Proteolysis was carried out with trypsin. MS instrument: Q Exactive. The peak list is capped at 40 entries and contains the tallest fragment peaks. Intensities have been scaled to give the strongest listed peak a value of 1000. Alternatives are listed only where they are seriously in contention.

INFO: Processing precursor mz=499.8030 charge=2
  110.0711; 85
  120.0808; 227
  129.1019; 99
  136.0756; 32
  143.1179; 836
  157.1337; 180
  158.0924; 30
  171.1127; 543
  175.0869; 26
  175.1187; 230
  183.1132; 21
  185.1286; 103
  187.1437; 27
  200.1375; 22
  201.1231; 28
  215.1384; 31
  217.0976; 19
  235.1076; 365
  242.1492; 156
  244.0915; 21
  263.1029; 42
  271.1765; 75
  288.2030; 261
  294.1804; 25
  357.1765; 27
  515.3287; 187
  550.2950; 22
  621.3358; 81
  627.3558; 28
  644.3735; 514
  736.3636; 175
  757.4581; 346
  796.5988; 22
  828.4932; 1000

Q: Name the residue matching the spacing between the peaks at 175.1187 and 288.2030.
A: The peaks are 113.0843 apart, matching leucine or isoleucine (L/I) with residue mass 113.0841.

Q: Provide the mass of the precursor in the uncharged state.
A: The m/z less the proton mass (1.00728), all multiplied by 2, is 997.591 Da.

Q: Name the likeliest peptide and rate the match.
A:
1. AVAIENLLR 0.99

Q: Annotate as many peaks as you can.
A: a2 at 143.1179, internal-AI-CO at 157.1337, y1-NH3 at 158.0924, b2 at 171.1127, y1 at 175.1187, internal-AI at 185.1286, b3 at 242.1492, internal-EN at 244.0915, y2-NH3 at 271.1765, y2 at 288.2030, internal-IEN at 357.1765, y4 at 515.3287, y5 at 644.3735, y6 at 757.4581, y7 at 828.4932

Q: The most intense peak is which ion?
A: What appears at m/z 828.4932 is y7, namely the last 7 residues (AIENLLR), charge 1+.

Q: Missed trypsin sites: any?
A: None present.

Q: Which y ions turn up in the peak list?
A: y1, y2, y4, y5, y6 and y7.

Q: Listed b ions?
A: b2 and b3.